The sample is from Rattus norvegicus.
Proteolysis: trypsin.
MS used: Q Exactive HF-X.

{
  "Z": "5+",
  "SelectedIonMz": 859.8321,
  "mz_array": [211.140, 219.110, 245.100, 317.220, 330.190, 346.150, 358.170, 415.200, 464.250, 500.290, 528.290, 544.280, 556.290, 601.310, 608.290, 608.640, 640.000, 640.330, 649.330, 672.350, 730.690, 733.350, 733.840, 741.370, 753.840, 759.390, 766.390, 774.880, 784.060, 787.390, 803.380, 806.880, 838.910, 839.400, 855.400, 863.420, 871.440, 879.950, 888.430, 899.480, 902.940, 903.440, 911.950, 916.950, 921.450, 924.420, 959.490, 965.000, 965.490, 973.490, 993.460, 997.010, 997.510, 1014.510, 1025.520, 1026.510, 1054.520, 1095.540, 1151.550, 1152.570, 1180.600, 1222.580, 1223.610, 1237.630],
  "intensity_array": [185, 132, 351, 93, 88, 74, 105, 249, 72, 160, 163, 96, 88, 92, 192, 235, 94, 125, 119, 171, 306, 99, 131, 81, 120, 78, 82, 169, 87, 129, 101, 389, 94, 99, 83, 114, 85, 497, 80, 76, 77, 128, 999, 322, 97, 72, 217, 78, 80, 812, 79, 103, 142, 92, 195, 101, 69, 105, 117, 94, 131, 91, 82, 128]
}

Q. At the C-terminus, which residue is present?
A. Lysine, symbol K.

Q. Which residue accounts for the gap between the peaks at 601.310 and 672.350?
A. Gap of 71.040 observed, consistent with residue mass 71.037 for alanine (A).

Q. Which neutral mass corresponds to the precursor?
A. Multiplying (m/z − 1.00728) by 5 gives a neutral mass of 4294.124 Da.

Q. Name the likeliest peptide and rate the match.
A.
#1 AFVTHGGANGIYEAIHHGIPM[+15.9949]IGIPLFGEQHDNIAHM[+15.9949]VAK | near certain

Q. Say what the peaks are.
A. y3 = 317.220 | y4 = 464.250 | y5 = 601.310 | y6 = 672.350 | y8 = 899.480 | y9 = 1014.510 | y10 = 1151.550 | y13^2 = 733.350 | y14^2 = 806.880 | y15^2 = 863.420 | y16^2 = 911.950 | y16^3 = 608.290 | y18^2 = 997.010 | y21^3 = 784.060 | b2 = 219.110 | b5 = 556.290 | b8 = 741.370 | b9 = 855.400 | b11 = 1025.520 | b17^2 = 888.430 | b18^2 = 916.950 | b19^2 = 973.490 | b19^3 = 649.330 | b21^2 = 1095.540 | b21^3 = 730.690 | b23^2 = 1180.600 | b23^3 = 787.390 | y14-CH4SO^2 = 774.880 | y16-CH4SO^2 = 879.950 | y16-H2O^2 = 902.940 | y16-NH3^2 = 903.440 | y17-H2O^2 = 959.490 | y18-CH4SO^2 = 965.000 | y22-NH3^2 = 1223.610 | a5 = 528.290 | internal GIPM[+15.9949] = 415.200 | internal PLFGE = 544.280 | y18^2 M+1 = 997.510

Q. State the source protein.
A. UDP-glucuronosyltransferase (Ugt2b35, F7FMW8), residues 371 to 410.

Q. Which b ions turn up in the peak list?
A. b2, b5, b8, b9, b11, b17, b18, b19, b21 and b23.

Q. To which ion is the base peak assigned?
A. The signal at m/z 911.950 corresponds to y16^2, namely the last 16 residues (PLFGEQHDNIAHMVAK), charge 2+.